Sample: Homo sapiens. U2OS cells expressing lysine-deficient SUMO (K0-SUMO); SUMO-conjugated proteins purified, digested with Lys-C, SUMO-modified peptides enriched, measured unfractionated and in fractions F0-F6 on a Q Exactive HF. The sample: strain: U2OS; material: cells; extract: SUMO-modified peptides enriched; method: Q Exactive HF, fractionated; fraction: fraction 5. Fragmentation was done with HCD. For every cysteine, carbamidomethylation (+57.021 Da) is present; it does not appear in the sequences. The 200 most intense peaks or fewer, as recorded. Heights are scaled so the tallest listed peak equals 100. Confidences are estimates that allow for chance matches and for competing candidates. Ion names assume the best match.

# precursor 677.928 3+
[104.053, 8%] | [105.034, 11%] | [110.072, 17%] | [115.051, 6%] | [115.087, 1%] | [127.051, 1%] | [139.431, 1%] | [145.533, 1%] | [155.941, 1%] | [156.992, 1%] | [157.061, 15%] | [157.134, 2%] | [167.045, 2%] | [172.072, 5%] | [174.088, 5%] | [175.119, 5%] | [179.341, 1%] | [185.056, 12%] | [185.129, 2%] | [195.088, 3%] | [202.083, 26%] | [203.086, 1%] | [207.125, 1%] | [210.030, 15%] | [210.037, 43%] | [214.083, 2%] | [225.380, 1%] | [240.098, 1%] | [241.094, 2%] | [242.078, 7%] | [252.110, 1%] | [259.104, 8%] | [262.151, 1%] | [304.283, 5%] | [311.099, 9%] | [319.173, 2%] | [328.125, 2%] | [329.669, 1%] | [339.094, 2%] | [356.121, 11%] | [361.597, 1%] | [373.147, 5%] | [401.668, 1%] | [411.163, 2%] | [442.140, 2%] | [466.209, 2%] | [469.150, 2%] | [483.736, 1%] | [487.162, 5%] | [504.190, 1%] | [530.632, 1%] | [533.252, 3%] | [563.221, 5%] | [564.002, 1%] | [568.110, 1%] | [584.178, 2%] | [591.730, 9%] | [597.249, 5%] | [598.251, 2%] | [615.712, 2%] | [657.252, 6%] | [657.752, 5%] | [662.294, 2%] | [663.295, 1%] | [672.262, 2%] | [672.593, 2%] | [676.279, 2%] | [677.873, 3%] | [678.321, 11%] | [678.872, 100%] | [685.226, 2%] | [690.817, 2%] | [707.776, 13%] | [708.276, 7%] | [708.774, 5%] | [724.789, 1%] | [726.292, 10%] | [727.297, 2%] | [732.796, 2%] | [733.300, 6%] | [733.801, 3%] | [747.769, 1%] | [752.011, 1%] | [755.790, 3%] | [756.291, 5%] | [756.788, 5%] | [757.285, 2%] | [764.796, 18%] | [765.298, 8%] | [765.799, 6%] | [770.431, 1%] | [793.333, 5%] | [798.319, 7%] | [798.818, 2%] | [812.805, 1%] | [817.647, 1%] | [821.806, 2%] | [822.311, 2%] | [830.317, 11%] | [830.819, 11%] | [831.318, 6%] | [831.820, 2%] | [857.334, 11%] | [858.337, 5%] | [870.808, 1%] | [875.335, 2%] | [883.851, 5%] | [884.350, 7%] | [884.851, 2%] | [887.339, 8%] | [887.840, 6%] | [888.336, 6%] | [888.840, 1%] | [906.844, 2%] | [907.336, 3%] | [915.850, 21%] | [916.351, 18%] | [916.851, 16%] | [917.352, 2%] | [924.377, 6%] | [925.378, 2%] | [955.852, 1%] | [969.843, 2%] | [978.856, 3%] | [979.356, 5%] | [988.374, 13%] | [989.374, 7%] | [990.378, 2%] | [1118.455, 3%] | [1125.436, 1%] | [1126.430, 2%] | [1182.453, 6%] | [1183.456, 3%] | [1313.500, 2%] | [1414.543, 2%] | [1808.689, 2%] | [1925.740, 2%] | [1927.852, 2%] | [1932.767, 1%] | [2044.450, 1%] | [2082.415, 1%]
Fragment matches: 104.053 Imm-M, 110.072 Imm-H, 172.072 int(NG), 174.088 a2, 175.119 y1, 185.056 b2-NH3, 195.088 int(GH), 202.083 b2, 203.086 b2 iso1, 241.094 b3-H2O, 242.078 b3-NH3, 259.104 b3, 262.151 y2, 319.173 y3, 356.121 b4-NH3, 373.147 b4, 466.209 y4, 487.162 b5-NH3, 504.190 b5, 533.252 y5-CH4SO, 563.221 y9^2+, 591.730 y10^2+, 597.249 y5, 598.251 y5 iso1, 657.252 y11^2+, 657.752 y11^2+ iso1, 662.294 y6-CH4SO, 663.295 y6-CH4SO iso1, 707.776 y12^2+, 708.276 y12^2+ iso1, 708.774 y12^2+ iso2, 726.292 y6, 727.297 y6 iso1, 732.796 y13-CH4SO^2+, 755.790 y13-H2O^2+, 756.291 y13-NH3^2+, 756.788 y13-NH3^2+ iso1, 757.285 y13-NH3^2+ iso2, 764.796 y13^2+, 765.298 y13^2+ iso1, 765.799 y13^2+ iso2, 793.333 y7-CH4SO, 798.319 y14-CH4SO^2+, 798.818 y14-CH4SO^2+ iso1, 821.806 y14-NH3^2+, 822.311 y14-NH3^2+ iso1, 830.317 y14^2+, 830.819 y14^2+ iso1, 831.318 y14^2+ iso2, 831.820 y14^2+ iso3, 857.334 y7, 858.337 y7 iso1, 883.851 y16-CH4SO^2+, 884.350 y16-CH4SO^2+ iso1, 884.851 y16-CH4SO^2+ iso2, 887.339 y15^2+, 887.840 y15^2+ iso1, 888.336 y15^2+ iso2, 888.840 y15^2+ iso3, 906.844 y16-H2O^2+, 907.336 b9, 915.850 y16^2+, 916.351 y16^2+ iso1, 916.851 y16^2+ iso2, 917.352 y16^2+ iso3, 924.377 y8-CH4SO, 925.378 y8-CH4SO iso1, 988.374 y8, 989.374 y8 iso1, 990.378 y8 iso2, 1118.455 y10-CH4SO, 1125.436 y9, 1126.430 y9 iso1, 1182.453 y10, 1183.456 y10 iso1, 1313.500 y11, 1414.543 y12
Top hit: SNGNMNTMGHMMEMM(+15.99)GSR
Probability correct: 0.98
Not ruled out: none in contention
Modified residues: oxidation on M15; Chemical formula: C75H126N26O28S6; Monoisotopic mass: 2030.7559 Da; Protein: Cyclic AMP-responsive element-binding protein 5 (CREB5, Q02930); Taxon: Homo sapiens; Observed mass: 2030.762 Da; Residues whose order the peaks leave open: S1-N2